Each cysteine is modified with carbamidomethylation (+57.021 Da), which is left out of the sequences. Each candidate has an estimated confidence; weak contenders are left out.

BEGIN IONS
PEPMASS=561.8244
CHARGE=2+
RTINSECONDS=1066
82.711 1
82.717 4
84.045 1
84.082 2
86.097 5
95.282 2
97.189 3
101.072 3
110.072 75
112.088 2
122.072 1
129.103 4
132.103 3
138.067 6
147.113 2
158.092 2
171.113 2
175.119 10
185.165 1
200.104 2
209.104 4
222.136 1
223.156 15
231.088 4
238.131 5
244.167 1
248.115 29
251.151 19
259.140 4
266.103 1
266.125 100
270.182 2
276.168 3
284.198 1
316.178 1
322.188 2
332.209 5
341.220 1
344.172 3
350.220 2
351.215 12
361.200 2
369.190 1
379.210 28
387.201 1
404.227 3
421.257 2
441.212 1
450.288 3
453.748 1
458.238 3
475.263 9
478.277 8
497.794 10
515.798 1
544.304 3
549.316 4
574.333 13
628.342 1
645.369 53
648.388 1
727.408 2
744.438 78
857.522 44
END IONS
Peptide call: HLNILQQTR
Probability: 45%
Not ruled out: none in contention
Marked peaks: 175.119 is y1, 276.168 is y2, 404.227 is y3, 645.369 is y5, 251.151 is b2, 478.277 is b4, 158.092 is y1-NH3, 259.140 is y2-NH3, 387.201 is y3-NH3, 628.342 is y5-NH3, 574.333 is b5-NH3, 223.156 is a2, 341.220 is internal LNI, 84.045 is Imm-Q-NH3, 86.097 is Imm-L/I, 101.072 is Imm-Q, 110.072 is Imm-H, 112.088 is Imm-R-NH3

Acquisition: The peptides come from proteins digested with trypsin. The mass spectrometer was Q Exactive HF.